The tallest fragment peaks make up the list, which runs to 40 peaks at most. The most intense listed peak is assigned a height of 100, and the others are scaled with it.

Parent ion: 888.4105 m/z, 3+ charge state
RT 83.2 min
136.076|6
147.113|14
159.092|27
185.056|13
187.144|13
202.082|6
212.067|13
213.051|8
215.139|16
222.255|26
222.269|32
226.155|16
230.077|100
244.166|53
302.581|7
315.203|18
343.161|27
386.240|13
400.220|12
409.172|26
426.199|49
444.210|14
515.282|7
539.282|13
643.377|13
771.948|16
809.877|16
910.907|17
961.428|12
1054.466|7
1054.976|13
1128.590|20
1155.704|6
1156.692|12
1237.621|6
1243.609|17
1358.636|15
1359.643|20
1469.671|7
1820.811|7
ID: DNLTLWTSDMQDDGADEIKEAAPK
Certainty: confident
Monoisotopic mass: 2662.2068 Da
Neutral mass: 2662.210 Da
Stretches of unproven order: D1-N2, L5-Q11, G14-I18
Peaks accounted for: 230.077 -> b2; 244.166 -> y2; 426.199 -> b4-H2O; 343.161 -> b3; 159.092 -> immonium W; 1128.590 -> y11; 1359.643 -> y13 iso1; 315.203 -> y3; 1243.609 -> y12; 215.139 -> int(LT); 226.155 -> y2-H2O; 1358.636 -> y13; 147.113 -> y1; 444.210 -> b4; 386.240 -> y4; 539.282 -> b5-H2O; 643.377 -> y6; 212.067 -> b2-H2O; 187.144 -> int(LT-CO); 400.220 -> int(KEAA); 213.051 -> b2-NH3; 515.282 -> y5; 1469.671 -> y14-NH3; 202.082 -> a2

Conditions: The sample was sourced from Cajanus cajan. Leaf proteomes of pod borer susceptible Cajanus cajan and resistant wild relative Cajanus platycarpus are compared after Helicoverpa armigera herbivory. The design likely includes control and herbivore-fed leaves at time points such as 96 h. Recorded for this sample: material: leaf. Peptides were produced with trypsin as the protease. The mass spectrometer was Q Exactive HF.